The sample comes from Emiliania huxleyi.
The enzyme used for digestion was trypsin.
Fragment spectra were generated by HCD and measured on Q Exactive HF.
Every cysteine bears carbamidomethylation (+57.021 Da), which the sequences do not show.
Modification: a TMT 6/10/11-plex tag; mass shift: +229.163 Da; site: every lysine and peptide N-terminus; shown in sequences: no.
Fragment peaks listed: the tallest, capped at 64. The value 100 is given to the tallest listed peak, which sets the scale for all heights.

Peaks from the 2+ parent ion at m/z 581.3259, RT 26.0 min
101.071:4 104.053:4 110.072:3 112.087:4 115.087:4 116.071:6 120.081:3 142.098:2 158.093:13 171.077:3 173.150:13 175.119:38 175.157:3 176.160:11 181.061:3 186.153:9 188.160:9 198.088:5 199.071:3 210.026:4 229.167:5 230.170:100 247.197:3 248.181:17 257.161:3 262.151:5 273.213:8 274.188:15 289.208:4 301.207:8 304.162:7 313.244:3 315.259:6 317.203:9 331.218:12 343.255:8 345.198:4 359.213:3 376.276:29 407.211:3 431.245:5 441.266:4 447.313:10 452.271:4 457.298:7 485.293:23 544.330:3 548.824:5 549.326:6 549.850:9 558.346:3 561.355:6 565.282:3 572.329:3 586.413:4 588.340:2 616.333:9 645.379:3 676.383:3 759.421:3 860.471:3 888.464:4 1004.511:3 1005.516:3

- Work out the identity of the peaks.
  175.119 -> y1, 274.188 -> y2, 343.255 -> b1, 558.346 -> b3, 645.379 -> b4, 759.421 -> b5, 888.464 -> b6, 158.093 -> y1-NH3, 257.161 -> y2-NH3, 315.259 -> a1, 860.471 -> a6, 101.071 -> imm Q, 112.087 -> imm R-NH3, 230.170 -> cleaved tag

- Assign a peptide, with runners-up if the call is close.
  ISQSNEVR (firm, 98%)

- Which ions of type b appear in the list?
  b1, b3, b4, b5 and b6.

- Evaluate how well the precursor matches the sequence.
  The mass error is +1.7 ppm, as the calculated m/z is 581.3249.